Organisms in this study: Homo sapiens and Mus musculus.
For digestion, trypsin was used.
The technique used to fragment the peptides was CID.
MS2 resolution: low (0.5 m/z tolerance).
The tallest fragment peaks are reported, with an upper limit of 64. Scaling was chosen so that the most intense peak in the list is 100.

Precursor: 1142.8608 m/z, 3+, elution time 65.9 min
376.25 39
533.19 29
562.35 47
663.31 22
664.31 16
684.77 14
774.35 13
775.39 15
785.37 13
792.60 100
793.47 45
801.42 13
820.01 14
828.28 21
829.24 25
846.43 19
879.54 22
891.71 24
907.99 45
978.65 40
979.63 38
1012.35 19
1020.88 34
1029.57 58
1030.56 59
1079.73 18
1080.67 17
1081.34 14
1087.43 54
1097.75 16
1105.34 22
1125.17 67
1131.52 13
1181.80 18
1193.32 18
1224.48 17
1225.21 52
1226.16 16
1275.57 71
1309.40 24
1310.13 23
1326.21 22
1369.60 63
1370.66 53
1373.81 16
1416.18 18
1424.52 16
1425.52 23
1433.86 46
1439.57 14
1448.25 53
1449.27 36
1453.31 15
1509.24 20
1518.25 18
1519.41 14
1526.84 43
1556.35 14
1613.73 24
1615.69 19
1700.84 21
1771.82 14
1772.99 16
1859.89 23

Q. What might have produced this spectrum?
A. {"QTSTDPFTTSSTDPFSASSNSSNTSVETWK[TMT6plex]": "99%"}

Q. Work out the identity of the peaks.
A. {"y1": 376.25, "b5": 533.19, "y2": 562.35, "y3": 663.31, "y4-NH3": 775.39, "y4": 792.60, "y4 13C": 793.47, "y5": 891.71, "y6": 978.65, "y17++": 1029.57, "b20++": 1030.56, "y7": 1079.73, "y18++": 1087.43, "y21++": 1224.48, "y22++": 1275.57, "b13": 1369.60, "b13 13C": 1370.66, "b27-H2O++": 1373.81, "b15": 1613.73, "b16": 1700.84, "b17": 1771.82, "b17 13C": 1772.99}